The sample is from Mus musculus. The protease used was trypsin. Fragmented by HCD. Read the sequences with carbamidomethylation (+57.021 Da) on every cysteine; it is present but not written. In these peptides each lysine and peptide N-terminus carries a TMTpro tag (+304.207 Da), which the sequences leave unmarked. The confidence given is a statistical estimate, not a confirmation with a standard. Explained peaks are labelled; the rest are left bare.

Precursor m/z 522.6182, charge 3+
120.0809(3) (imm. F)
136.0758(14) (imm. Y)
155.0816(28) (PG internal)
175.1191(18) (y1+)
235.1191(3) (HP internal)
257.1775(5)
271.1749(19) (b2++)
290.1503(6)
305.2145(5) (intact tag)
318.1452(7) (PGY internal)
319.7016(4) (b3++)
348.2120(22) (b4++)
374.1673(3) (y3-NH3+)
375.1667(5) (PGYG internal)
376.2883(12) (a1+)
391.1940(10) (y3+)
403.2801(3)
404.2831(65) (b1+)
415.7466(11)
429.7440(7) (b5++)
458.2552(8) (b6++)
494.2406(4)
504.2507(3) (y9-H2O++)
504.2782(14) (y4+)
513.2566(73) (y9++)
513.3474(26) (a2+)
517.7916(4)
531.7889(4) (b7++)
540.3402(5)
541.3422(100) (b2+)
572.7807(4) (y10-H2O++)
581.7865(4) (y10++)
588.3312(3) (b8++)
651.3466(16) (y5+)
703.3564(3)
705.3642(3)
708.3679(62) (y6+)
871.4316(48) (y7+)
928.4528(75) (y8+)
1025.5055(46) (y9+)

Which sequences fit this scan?
VHPGYGFLSER [very high, 99%]

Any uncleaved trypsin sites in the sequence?
No missed cleavages.

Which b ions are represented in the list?
b1, b2, b3, b4, b5, b6, b7 and b8.

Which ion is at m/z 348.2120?
The signal at m/z 348.2120 is annotated b4++: the first 4 residues (VHPG), charge 2+.

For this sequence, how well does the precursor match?
Expected m/z 522.6180; deviation +0.3 ppm.